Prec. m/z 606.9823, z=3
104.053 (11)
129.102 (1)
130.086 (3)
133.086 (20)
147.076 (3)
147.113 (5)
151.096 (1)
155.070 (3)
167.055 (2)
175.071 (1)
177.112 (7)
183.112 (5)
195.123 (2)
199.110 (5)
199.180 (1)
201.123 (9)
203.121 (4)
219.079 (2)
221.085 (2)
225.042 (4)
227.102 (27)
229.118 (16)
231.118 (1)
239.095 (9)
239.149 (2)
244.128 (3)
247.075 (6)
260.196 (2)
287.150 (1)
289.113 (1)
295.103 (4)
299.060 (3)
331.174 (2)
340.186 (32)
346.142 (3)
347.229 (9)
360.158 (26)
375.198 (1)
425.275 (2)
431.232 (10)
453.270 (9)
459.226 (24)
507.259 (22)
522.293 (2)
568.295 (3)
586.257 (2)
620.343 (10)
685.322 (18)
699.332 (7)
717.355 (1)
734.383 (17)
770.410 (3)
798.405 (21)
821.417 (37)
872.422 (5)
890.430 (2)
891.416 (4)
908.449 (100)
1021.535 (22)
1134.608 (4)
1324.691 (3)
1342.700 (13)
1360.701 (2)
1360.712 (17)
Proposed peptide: IDMVPELLSSNLC(cam)SLK
How sure: confident
Not ruled out: none close
PTMs: carbamidomethylation on C13; Chemical formula: C78H135N19O26S2; Share of listed intensity explained: 83%; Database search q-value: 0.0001; Protein: Exosome complex exonuclease RRP44 (DIS3, Q9Y2L1); Residues whose order the peaks leave open: I1-D2, P5-E6
Ions assigned: 908.449: y8; 821.417: y7; 340.186: internal PEL; 227.102: internal PE; 360.158: b3; 459.226: b4; 1021.535: y9; 507.259: y4; 798.405: b7; 685.322: b6; 734.383: y6; 1360.712: y12; 229.118: b2; 1342.700: y12-H2O; 104.053: imm M; 620.343: y5; 431.232: a4; 201.123: a2; 347.229: y3; 453.270: internal PELL; 247.075: internal DM; 147.113: y1; 199.110: internal PE-CO; 891.416: y8-NH3; 203.121: internal MV-CO; 1134.608: y10; 770.410: a7; 130.086: y1-NH3; 147.076: internal SS-CO; 346.142: internal DMV; 260.196: y2; 219.079: internal DM-CO; 289.113: internal SSN; 175.071: internal SS; 231.118: internal MV; 129.102: y1-H2O; 717.355: y6-NH3

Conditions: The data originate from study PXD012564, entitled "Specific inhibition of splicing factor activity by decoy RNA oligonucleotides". The material is from Homo sapiens. Conditions of this sample: strain: HEK293; material: nuclear extract; extract: biotinylated RNA oligonucleotide pull-down. The protease used was trypsin. Instrument of acquisition: Q Exactive. Note that fragments of known charge are reported as if singly charged.